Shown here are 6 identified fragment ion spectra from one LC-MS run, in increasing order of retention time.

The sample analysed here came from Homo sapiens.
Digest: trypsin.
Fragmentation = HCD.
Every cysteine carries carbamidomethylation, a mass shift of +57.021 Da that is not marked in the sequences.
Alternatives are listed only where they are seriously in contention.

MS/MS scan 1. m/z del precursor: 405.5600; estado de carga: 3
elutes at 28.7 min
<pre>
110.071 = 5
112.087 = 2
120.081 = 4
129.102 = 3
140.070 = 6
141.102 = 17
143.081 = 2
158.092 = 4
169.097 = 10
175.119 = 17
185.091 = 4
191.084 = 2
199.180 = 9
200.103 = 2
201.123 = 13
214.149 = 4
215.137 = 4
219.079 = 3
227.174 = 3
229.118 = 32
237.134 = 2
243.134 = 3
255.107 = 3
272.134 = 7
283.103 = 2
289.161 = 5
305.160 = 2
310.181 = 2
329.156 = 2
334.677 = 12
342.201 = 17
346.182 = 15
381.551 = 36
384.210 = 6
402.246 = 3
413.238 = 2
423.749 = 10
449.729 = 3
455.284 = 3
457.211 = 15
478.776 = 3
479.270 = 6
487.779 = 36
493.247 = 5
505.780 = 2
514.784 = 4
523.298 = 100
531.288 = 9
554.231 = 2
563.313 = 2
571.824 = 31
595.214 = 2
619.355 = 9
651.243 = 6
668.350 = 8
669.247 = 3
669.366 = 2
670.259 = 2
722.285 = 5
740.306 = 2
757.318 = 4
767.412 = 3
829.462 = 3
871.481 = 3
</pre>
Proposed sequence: APAQARPTVFR picked at isotope +1
Probability: 90%
Could also be: none found
Explained peaks:
<pre>
110.071 = 5 (unassigned)
112.087 = 2 (immonium R-NH3)
120.081 = 4 (immonium F)
129.102 = 3 (unassigned)
140.070 = 6 (unassigned)
141.102 = 17 (a2)
143.081 = 2 (unassigned)
158.092 = 4 (y1-NH3)
169.097 = 10 (b2)
175.119 = 17 (y1)
185.091 = 4 (unassigned)
191.084 = 2 (unassigned)
199.180 = 9 (unassigned)
200.103 = 2 (int. AQ)
201.123 = 13 (int. TV)
214.149 = 4 (unassigned)
215.137 = 4 (unassigned)
219.079 = 3 (unassigned)
227.174 = 3 (unassigned)
229.118 = 32 (unassigned)
237.134 = 2 (unassigned)
243.134 = 3 (unassigned)
255.107 = 3 (unassigned)
272.134 = 7 (unassigned)
283.103 = 2 (unassigned)
289.161 = 5 (b6-H2O^2)
305.160 = 2 (y2-NH3)
310.181 = 2 (y5^2)
329.156 = 2 (unassigned)
334.677 = 12 (unassigned)
342.201 = 17 (unassigned)
346.182 = 15 (unassigned)
381.551 = 36 (y10^3)
384.210 = 6 (unassigned)
402.246 = 3 (unassigned)
413.238 = 2 (unassigned)
423.749 = 10 (y7^2)
449.729 = 3 (unassigned)
455.284 = 3 (unassigned)
457.211 = 15 (unassigned)
478.776 = 3 (y8-H2O^2)
479.270 = 6 (y8-NH3^2)
487.779 = 36 (y8^2)
493.247 = 5 (unassigned)
505.780 = 2 (unassigned)
514.784 = 4 (y9-NH3^2)
523.298 = 100 (y9^2)
531.288 = 9 (unassigned)
554.231 = 2 (unassigned)
563.313 = 2 (y10-NH3^2)
571.824 = 31 (y10^2)
595.214 = 2 (unassigned)
619.355 = 9 (y5)
651.243 = 6 (unassigned)
668.350 = 8 (unassigned)
669.247 = 3 (unassigned)
669.366 = 2 (unassigned)
670.259 = 2 (unassigned)
722.285 = 5 (unassigned)
740.306 = 2 (unassigned)
757.318 = 4 (unassigned)
767.412 = 3 (unassigned)
829.462 = 3 (y7-NH3)
871.481 = 3 (unassigned)
</pre>

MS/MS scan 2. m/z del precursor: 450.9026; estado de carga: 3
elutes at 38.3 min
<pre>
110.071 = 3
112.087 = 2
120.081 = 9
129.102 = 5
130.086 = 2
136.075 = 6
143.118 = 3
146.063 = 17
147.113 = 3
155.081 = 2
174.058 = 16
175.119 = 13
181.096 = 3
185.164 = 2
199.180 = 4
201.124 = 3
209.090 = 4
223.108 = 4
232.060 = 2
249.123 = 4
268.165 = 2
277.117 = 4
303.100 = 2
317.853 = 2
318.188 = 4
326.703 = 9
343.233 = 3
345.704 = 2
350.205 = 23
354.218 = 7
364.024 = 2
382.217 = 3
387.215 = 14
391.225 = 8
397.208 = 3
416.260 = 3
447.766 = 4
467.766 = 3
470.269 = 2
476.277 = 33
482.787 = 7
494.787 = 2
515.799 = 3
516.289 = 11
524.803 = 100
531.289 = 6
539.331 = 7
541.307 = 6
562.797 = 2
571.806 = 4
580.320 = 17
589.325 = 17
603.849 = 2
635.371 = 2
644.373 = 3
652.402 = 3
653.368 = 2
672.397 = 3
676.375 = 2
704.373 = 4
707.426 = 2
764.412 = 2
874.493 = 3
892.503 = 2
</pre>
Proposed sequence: [+42.0106]-MEPGLEHALRR
Probability: 99%
Could also be: none found
Explained peaks:
<pre>
110.071 = 3 (immonium H)
112.087 = 2 (immonium R-NH3)
120.081 = 9 (unassigned)
129.102 = 5 (unassigned)
130.086 = 2 (unassigned)
136.075 = 6 (unassigned)
143.118 = 3 (unassigned)
146.063 = 17 (a1)
147.113 = 3 (unassigned)
155.081 = 2 (int. PG)
174.058 = 16 (b1)
175.119 = 13 (y1)
181.096 = 3 (unassigned)
185.164 = 2 (unassigned)
199.180 = 4 (unassigned)
201.124 = 3 (unassigned)
209.090 = 4 (unassigned)
223.108 = 4 (unassigned)
232.060 = 2 (unassigned)
249.123 = 4 (unassigned)
268.165 = 2 (int. PGL)
277.117 = 4 (unassigned)
303.100 = 2 (b2)
317.853 = 2 (y8^3)
318.188 = 4 (y5-NH3^2)
326.703 = 9 (y5^2)
343.233 = 3 (unassigned)
345.704 = 2 (unassigned)
350.205 = 23 (y9^3)
354.218 = 7 (unassigned)
364.024 = 2 (unassigned)
382.217 = 3 (y6-H2O^2)
387.215 = 14 (unassigned)
391.225 = 8 (y6^2)
397.208 = 3 (int. EPGL)
416.260 = 3 (unassigned)
447.766 = 4 (y7^2)
467.766 = 3 (y8-NH3^2)
470.269 = 2 (unassigned)
476.277 = 33 (y8^2)
482.787 = 7 (unassigned)
494.787 = 2 (unassigned)
515.799 = 3 (y9-H2O^2)
516.289 = 11 (y9-NH3^2)
524.803 = 100 (y9^2)
531.289 = 6 (unassigned)
539.331 = 7 (unassigned)
541.307 = 6 (unassigned)
562.797 = 2 (unassigned)
571.806 = 4 (unassigned)
580.320 = 17 (y10-H2O^2)
589.325 = 17 (y10^2)
603.849 = 2 (unassigned)
635.371 = 2 (y5-NH3)
644.373 = 3 (unassigned)
652.402 = 3 (y5)
653.368 = 2 (unassigned)
672.397 = 3 (unassigned)
676.375 = 2 (unassigned)
704.373 = 4 (unassigned)
707.426 = 2 (unassigned)
764.412 = 2 (y6-NH3)
874.493 = 3 (unassigned)
892.503 = 2 (unassigned)
</pre>

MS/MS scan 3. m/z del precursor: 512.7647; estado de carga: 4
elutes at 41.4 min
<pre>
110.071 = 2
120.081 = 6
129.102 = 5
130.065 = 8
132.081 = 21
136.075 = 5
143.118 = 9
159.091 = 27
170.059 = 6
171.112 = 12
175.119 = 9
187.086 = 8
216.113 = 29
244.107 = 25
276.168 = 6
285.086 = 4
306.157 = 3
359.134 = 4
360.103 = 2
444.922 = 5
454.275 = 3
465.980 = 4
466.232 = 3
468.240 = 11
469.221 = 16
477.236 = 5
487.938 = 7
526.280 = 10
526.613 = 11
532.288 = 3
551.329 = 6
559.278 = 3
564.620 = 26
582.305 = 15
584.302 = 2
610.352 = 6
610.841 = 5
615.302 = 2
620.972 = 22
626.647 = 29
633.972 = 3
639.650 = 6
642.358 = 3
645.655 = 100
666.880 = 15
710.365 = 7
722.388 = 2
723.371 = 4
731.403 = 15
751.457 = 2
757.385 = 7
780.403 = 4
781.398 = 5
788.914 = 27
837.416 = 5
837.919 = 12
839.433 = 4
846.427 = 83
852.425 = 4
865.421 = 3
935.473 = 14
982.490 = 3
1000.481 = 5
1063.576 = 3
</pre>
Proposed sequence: LGWDDELRKPGAQIYMR
Probability: 99%
Could also be: none found
Explained peaks:
<pre>
110.071 = 2 (unassigned)
120.081 = 6 (unassigned)
129.102 = 5 (unassigned)
130.065 = 8 (unassigned)
132.081 = 21 (unassigned)
136.075 = 5 (immonium Y)
143.118 = 9 (a2)
159.091 = 27 (immonium W)
170.059 = 6 (unassigned)
171.112 = 12 (b2)
175.119 = 9 (y1)
187.086 = 8 (unassigned)
216.113 = 29 (int. GW-CO)
244.107 = 25 (int. GW)
276.168 = 6 (unassigned)
285.086 = 4 (unassigned)
306.157 = 3 (y2)
359.134 = 4 (int. GWD)
360.103 = 2 (int. DDE)
444.922 = 5 (y11^3)
454.275 = 3 (unassigned)
465.980 = 4 (unassigned)
466.232 = 3 (unassigned)
468.240 = 11 (y8^2)
469.221 = 16 (y3)
477.236 = 5 (unassigned)
487.938 = 7 (y12^3)
526.280 = 10 (y13^3)
526.613 = 11 (y13^3 M+1)
532.288 = 3 (y9^2)
551.329 = 6 (unassigned)
559.278 = 3 (unassigned)
564.620 = 26 (y14^3)
582.305 = 15 (y4)
584.302 = 2 (unassigned)
610.352 = 6 (unassigned)
610.841 = 5 (unassigned)
615.302 = 2 (unassigned)
620.972 = 22 (unassigned)
626.647 = 29 (y15^3)
633.972 = 3 (unassigned)
639.650 = 6 (unassigned)
642.358 = 3 (unassigned)
645.655 = 100 (y16^3)
666.880 = 15 (y11^2)
710.365 = 7 (y5)
722.388 = 2 (unassigned)
723.371 = 4 (unassigned)
731.403 = 15 (y12^2)
751.457 = 2 (unassigned)
757.385 = 7 (unassigned)
780.403 = 4 (y13-NH3^2)
781.398 = 5 (y6)
788.914 = 27 (y13^2)
837.416 = 5 (y14-H2O^2)
837.919 = 12 (y14-NH3^2)
839.433 = 4 (unassigned)
846.427 = 83 (y14^2)
852.425 = 4 (unassigned)
865.421 = 3 (unassigned)
935.473 = 14 (y8)
982.490 = 3 (unassigned)
1000.481 = 5 (unassigned)
1063.576 = 3 (y9)
</pre>

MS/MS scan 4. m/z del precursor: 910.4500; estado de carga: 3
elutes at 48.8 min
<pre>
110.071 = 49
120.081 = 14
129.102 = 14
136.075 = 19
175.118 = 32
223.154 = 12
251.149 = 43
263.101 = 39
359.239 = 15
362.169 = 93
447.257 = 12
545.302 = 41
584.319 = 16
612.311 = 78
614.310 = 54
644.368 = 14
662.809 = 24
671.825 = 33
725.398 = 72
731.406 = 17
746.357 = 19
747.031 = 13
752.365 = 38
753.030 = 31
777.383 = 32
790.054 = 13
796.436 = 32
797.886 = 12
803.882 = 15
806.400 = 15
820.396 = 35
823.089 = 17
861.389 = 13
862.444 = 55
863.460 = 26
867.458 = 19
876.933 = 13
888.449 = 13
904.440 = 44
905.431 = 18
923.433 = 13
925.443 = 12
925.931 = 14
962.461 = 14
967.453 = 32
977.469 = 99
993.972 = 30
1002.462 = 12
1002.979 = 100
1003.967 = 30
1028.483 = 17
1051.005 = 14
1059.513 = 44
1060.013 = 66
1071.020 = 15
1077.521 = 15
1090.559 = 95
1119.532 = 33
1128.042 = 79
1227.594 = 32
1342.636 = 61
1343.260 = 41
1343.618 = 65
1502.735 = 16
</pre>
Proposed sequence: FDVIHLAAQQTYN[+0.9840]HLDMSVGEALR
Probability: 99%
Could also be: none found
Explained peaks:
<pre>
110.071 = 49 (immonium H)
120.081 = 14 (immonium F)
129.102 = 14 (unassigned)
136.075 = 19 (immonium Y)
175.118 = 32 (y1)
223.154 = 12 (int. IH-CO)
251.149 = 43 (int. IH)
263.101 = 39 (b2)
359.239 = 15 (y3)
362.169 = 93 (b3)
447.257 = 12 (unassigned)
545.302 = 41 (y5)
584.319 = 16 (a5)
612.311 = 78 (b5)
614.310 = 54 (y11^2)
644.368 = 14 (y6)
662.809 = 24 (y12-H2O^2)
671.825 = 33 (y12^2)
725.398 = 72 (b6)
731.406 = 17 (y7)
746.357 = 19 (unassigned)
747.031 = 13 (unassigned)
752.365 = 38 (unassigned)
753.030 = 31 (unassigned)
777.383 = 32 (unassigned)
790.054 = 13 (y21^3)
796.436 = 32 (b7)
797.886 = 12 (unassigned)
803.882 = 15 (y14^2)
806.400 = 15 (unassigned)
820.396 = 35 (b14^2)
823.089 = 17 (unassigned)
861.389 = 13 (unassigned)
862.444 = 55 (y8)
863.460 = 26 (unassigned)
867.458 = 19 (b8)
876.933 = 13 (b15^2)
888.449 = 13 (unassigned)
904.440 = 44 (precursor-H2O^3)
905.431 = 18 (unassigned)
923.433 = 13 (y16-NH3^2)
925.443 = 12 (b16-H2O^2)
925.931 = 14 (b16-NH3^2)
962.461 = 14 (unassigned)
967.453 = 32 (y17^2)
977.469 = 99 (y9)
993.972 = 30 (y18-H2O^2)
1002.462 = 12 (unassigned)
1002.979 = 100 (y18^2)
1003.967 = 30 (unassigned)
1028.483 = 17 (unassigned)
1051.005 = 14 (y19-NH3^2)
1059.513 = 44 (y19^2)
1060.013 = 66 (y19^2 M+1)
1071.020 = 15 (unassigned)
1077.521 = 15 (unassigned)
1090.559 = 95 (y10)
1119.532 = 33 (y20-NH3^2)
1128.042 = 79 (y20^2)
1227.594 = 32 (y11)
1342.636 = 61 (y12)
1343.260 = 41 (unassigned)
1343.618 = 65 (unassigned)
1502.735 = 16 (b13)
</pre>

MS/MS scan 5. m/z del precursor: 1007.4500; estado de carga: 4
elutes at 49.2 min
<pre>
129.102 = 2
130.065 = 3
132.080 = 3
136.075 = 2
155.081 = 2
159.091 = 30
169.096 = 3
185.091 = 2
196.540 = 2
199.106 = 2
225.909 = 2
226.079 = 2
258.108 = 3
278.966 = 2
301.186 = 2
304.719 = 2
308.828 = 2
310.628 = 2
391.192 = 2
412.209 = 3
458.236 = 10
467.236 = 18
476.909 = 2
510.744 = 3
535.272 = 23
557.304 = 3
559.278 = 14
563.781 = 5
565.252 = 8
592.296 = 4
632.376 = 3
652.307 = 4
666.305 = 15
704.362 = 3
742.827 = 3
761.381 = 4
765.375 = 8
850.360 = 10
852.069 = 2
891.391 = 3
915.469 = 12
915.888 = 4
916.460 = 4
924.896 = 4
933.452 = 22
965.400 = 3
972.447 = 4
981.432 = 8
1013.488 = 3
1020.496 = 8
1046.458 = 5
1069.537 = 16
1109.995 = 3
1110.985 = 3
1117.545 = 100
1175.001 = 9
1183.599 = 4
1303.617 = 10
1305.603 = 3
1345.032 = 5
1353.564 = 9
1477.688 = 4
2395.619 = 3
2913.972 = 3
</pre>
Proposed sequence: TPSWSSLGGSEHQEMSFLEQENSSSWPSPAVTSSSER picked at isotope +1
Probability: 90%
Could also be: none found
Explained peaks:
<pre>
129.102 = 2 (unassigned)
130.065 = 3 (unassigned)
132.080 = 3 (unassigned)
136.075 = 2 (unassigned)
155.081 = 2 (unassigned)
159.091 = 30 (immonium W)
169.096 = 3 (int. PA)
185.091 = 2 (int. PS)
196.540 = 2 (unassigned)
199.106 = 2 (b2)
225.909 = 2 (unassigned)
226.079 = 2 (unassigned)
258.108 = 3 (int. QE)
278.966 = 2 (unassigned)
301.186 = 2 (unassigned)
304.719 = 2 (unassigned)
308.828 = 2 (unassigned)
310.628 = 2 (unassigned)
391.192 = 2 (y3)
412.209 = 3 (unassigned)
458.236 = 10 (y9-H2O^2)
467.236 = 18 (y9^2)
476.909 = 2 (unassigned)
510.744 = 3 (y10^2)
535.272 = 23 (unassigned)
557.304 = 3 (unassigned)
559.278 = 14 (y11^2)
563.781 = 5 (unassigned)
565.252 = 8 (y5)
592.296 = 4 (unassigned)
632.376 = 3 (unassigned)
652.307 = 4 (y12^2)
666.305 = 15 (y6)
704.362 = 3 (unassigned)
742.827 = 3 (unassigned)
761.381 = 4 (unassigned)
765.375 = 8 (y7)
850.360 = 10 (unassigned)
852.069 = 2 (unassigned)
891.391 = 3 (unassigned)
915.469 = 12 (y9-H2O)
915.888 = 4 (b17-H2O^2)
916.460 = 4 (unassigned)
924.896 = 4 (b17^2)
933.452 = 22 (y9)
965.400 = 3 (unassigned)
972.447 = 4 (b18-H2O^2)
981.432 = 8 (b18^2)
1013.488 = 3 (unassigned)
1020.496 = 8 (y10)
1046.458 = 5 (unassigned)
1069.537 = 16 (unassigned)
1109.995 = 3 (b20^2)
1110.985 = 3 (unassigned)
1117.545 = 100 (y11)
1175.001 = 9 (unassigned)
1183.599 = 4 (unassigned)
1303.617 = 10 (y12)
1305.603 = 3 (unassigned)
1345.032 = 5 (unassigned)
1353.564 = 9 (b25-NH3^2)
1477.688 = 4 (y14)
2395.619 = 3 (unassigned)
2913.972 = 3 (unassigned)
</pre>

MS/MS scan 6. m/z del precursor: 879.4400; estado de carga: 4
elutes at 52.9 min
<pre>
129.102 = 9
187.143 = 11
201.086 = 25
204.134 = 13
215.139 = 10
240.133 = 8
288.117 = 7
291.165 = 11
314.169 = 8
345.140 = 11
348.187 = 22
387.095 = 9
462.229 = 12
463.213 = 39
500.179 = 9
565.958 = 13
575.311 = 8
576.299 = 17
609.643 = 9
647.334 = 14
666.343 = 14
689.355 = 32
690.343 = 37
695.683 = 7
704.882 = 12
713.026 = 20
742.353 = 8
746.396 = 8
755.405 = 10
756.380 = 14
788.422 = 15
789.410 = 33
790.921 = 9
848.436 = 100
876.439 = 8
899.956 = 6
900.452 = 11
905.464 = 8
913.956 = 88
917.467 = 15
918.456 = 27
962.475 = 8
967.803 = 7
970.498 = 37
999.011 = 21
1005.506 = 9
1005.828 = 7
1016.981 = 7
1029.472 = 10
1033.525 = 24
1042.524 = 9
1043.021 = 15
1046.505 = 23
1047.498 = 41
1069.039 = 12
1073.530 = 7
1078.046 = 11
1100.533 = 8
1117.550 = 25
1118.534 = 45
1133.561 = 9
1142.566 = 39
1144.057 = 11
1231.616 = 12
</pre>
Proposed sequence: TIGTKPVAHIDQFTADMLGSAELAEEVNLN[+0.9840]GSGK
Probability: 90%
Could also be: TIGTKPVAHIDQFTADMLGSAELAEEVN[+0.9840]LNGSGK (5%)
The peaks do not settle the modification site.
Explained peaks under the best match:
<pre>
129.102 = 9 (y1-H2O)
187.143 = 11 (a2)
201.086 = 25 (int. AE)
204.134 = 13 (y2)
215.139 = 10 (b2)
240.133 = 8 (unassigned)
288.117 = 7 (int. TAD)
291.165 = 11 (y3)
314.169 = 8 (int. AEL)
345.140 = 11 (int. GSAE)
348.187 = 22 (y4)
387.095 = 9 (unassigned)
462.229 = 12 (unassigned)
463.213 = 39 (y5)
500.179 = 9 (unassigned)
565.958 = 13 (b16^3)
575.311 = 8 (unassigned)
576.299 = 17 (y6)
609.643 = 9 (b17^3)
647.334 = 14 (b18^3)
666.343 = 14 (b19^3)
689.355 = 32 (unassigned)
690.343 = 37 (y7)
695.683 = 7 (unassigned)
704.882 = 12 (b13^2)
713.026 = 20 (unassigned)
742.353 = 8 (unassigned)
746.396 = 8 (b14-H2O^2)
755.405 = 10 (b14^2)
756.380 = 14 (unassigned)
788.422 = 15 (unassigned)
789.410 = 33 (y8)
790.921 = 9 (b15^2)
848.436 = 100 (b16^2)
876.439 = 8 (unassigned)
899.956 = 6 (unassigned)
900.452 = 11 (y9-H2O)
905.464 = 8 (unassigned)
913.956 = 88 (b17^2)
917.467 = 15 (unassigned)
918.456 = 27 (y9)
962.475 = 8 (unassigned)
967.803 = 7 (unassigned)
970.498 = 37 (b18^2)
999.011 = 21 (b19^2)
1005.506 = 9 (unassigned)
1005.828 = 7 (unassigned)
1016.981 = 7 (unassigned)
1029.472 = 10 (y10-H2O)
1033.525 = 24 (b20-H2O^2)
1042.524 = 9 (b20^2)
1043.021 = 15 (b20^2 M+1)
1046.505 = 23 (unassigned)
1047.498 = 41 (y10)
1069.039 = 12 (b21-H2O^2)
1073.530 = 7 (unassigned)
1078.046 = 11 (b21^2)
1100.533 = 8 (y11-H2O)
1117.550 = 25 (unassigned)
1118.534 = 45 (y11)
1133.561 = 9 (b22-H2O^2)
1142.566 = 39 (b22^2)
1144.057 = 11 (unassigned)
1231.616 = 12 (y12)
</pre>